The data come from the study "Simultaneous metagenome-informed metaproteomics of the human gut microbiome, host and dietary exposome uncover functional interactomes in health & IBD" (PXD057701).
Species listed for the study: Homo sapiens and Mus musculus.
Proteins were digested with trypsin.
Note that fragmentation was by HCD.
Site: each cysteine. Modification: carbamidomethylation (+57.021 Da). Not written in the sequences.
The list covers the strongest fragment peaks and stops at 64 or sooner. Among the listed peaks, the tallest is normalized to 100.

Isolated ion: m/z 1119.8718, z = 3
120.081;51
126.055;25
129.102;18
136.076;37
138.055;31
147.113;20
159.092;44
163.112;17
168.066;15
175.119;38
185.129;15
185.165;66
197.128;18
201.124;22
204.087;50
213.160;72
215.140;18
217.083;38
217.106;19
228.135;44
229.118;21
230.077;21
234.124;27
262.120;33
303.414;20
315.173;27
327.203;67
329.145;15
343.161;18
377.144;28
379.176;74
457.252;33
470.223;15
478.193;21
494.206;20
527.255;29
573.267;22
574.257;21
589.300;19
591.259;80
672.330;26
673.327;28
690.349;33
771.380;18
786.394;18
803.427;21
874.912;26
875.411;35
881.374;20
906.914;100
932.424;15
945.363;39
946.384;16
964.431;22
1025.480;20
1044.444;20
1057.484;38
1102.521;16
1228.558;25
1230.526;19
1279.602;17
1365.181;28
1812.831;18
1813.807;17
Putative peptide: VLNFDTLVDNISVDPVTGDLWVGCHPN[+0.9840]GM[+15.9949]R (0.98)
Formula: C146H225N39O48S2
Precursor mass error: +3.9 ppm
Matched intensity: 73%
Bonds covered: 16 of 29
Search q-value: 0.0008
From protein: Serum paraoxonase/arylesterase 1 (Pon1, P52430)
Protein positions: 261-290
Species: Mus musculus
Measured neutral mass: 3356.594 Da
What each peak is: 906.914 = y16^2 | 591.259 = y5 | 379.176 = y3 | 213.160 = b2 | 327.203 = b3 | 185.165 = a2 | 120.081 = Imm-F | 228.135 = internal LN | 159.092 = Imm-W | 945.363 = y8 | 175.119 = y1 | 1057.484 = y19^2 | 217.083 = internal DT | 875.411 = y16-CH4SO^2+i | 262.120 = internal NF | 457.252 = b4-NH3 | 690.349 = b6 | 673.327 = b6-NH3 | 234.124 = internal NF-CO | 874.912 = y16-CH4SO^2 | 672.330 = b6-H2O | 1228.558 = y22^2 | 201.124 = internal IS | 964.431 = y17^2 | 803.427 = b7 | 229.118 = internal DL | 478.193 = internal NFDT | 230.077 = internal DN | 494.206 = y4 | 1025.480 = y19-CH4SO^2 | 1044.444 = y9 | 881.374 = y8-CH4SO | 1230.526 = y10 | 589.300 = b5 | 786.394 = b7-NH3 | 343.161 = internal DNI | 1812.831 = y16 | 197.128 = internal PV | 215.140 = internal TL | 1279.602 = y11-CH4SO | 329.145 = internal VDN